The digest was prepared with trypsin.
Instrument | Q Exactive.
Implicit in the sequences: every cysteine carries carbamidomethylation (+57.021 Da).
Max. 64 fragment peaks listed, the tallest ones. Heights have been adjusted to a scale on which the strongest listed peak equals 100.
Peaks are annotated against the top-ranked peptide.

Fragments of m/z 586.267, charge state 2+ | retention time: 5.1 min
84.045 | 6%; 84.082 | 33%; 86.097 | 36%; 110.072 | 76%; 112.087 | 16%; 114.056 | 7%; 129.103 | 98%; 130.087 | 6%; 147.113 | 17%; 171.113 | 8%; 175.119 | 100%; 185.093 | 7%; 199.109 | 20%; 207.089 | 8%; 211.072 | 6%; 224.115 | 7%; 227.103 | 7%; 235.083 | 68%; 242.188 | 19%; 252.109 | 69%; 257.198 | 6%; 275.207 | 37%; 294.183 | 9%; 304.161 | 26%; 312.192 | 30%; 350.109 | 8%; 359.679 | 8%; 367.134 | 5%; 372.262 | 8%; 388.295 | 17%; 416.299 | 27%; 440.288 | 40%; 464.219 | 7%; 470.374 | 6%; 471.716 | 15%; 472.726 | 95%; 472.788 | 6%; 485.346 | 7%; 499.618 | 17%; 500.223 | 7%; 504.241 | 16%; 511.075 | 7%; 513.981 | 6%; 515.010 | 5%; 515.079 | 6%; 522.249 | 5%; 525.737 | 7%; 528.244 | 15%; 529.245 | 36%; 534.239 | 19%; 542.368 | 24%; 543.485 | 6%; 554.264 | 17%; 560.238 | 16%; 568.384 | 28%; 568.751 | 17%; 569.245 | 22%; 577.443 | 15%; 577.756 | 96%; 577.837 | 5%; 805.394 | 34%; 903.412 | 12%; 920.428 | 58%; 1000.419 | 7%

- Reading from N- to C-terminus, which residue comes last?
  Arginine (R).

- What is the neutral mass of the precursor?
  1170.519 Da. Working: subtract the proton mass 1.00728 from the m/z, then multiply by 2.

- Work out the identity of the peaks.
  - y1, 175.119
- y3, 416.299
- y6, 805.394
- y7, 920.428
- y8 2+, 529.245
- b2, 252.109
- b3, 367.134
- b2-NH3, 235.083
- b3-NH3, 350.109
- a2, 224.115
- p-NH3 2+, 577.756
- int. KI, 242.188
- imm(K-NH3), 84.082
- imm(L/I), 86.097
- imm(H), 110.072
- imm(R-NH3), 112.087

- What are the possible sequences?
  NHDNCDKIR
Confidence in the match: firm

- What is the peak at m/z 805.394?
  m/z 805.394: y6, the last 6 residues (NCDKIR), charge 1+.

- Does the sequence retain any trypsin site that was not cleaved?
  1: after K7.

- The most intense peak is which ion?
  m/z 175.119 is labelled y1, which refers to the last residue (R), charge 1+.

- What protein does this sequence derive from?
  Syntaxin-binding protein 3 (Stxbp3, Q60770), residues 398 to 406.